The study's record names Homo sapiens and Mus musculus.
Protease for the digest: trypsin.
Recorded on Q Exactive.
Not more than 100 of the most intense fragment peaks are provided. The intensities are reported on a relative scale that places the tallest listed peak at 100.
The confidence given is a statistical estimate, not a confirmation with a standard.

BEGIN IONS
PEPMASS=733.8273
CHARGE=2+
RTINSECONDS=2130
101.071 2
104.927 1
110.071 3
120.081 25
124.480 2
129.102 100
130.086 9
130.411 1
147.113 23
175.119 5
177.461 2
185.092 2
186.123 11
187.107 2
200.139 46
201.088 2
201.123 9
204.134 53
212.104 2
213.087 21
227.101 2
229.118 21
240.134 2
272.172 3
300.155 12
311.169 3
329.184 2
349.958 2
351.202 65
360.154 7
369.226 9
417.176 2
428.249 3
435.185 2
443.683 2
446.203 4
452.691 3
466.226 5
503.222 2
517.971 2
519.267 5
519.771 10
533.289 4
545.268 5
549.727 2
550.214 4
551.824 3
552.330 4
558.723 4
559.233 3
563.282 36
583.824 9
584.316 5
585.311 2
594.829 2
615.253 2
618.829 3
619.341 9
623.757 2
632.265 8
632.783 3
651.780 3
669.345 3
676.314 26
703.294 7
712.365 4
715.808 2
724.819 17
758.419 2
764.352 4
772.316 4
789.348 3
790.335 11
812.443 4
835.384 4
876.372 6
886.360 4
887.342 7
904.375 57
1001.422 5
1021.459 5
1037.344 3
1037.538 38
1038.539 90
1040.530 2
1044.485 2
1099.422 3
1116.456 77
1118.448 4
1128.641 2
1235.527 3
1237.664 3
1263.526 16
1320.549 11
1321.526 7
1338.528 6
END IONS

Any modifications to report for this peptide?
No, none.

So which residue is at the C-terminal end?
K (lysine).

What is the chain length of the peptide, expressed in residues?
Peptide length = 14 residues.

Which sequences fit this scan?
DSSRGEASNPDFGK
How sure: 0.99

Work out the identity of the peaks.
120.08 (imm(F)), 129.10 (y1-18), 130.09 (y1-17), 147.11 (y1), 185.09 (internal PD-28), 186.12 (y2-18), 187.11 (y2-17), 201.09 (internal EA), 204.13 (y2), 212.10 (internal NP), 213.09 (internal PD), 351.20 (y3), 360.15 (internal PDF), 417.18 (internal PDFG), 443.68 (b9-18^2), 446.20 (b4), 452.69 (b9^2), 466.23 (y4), 503.22 (b5), 545.27 (y5-18), 549.73 (b11-18^2), 550.21 (b11-17^2), 558.72 (b11^2), 563.28 (y5), 623.76 (b12-17^2), 632.27 (b6), 651.78 (b13-18^2), 676.31 (y13^2), 703.29 (b7), 724.82 (parent-18^2), 764.35 (y7), 772.32 (b8-18), 790.34 (b8), 835.38 (y8), 886.36 (b9-18), 887.34 (b9-17), 904.38 (b9), 1001.42 (b10), 1021.46 (y10), 1099.42 (b11-17), 1116.46 (b11), 1235.53 (a12), 1263.53 (b12), 1320.55 (b13)
Looks chimeric with: VEAKPEVQSQPPR [z=2] - 175.12 (y1), 229.12 (b2), 272.17 (y2), 300.16 (b3), 369.23 (y3), 428.25 (b4), 584.32 (y5), 1037.54 (y9)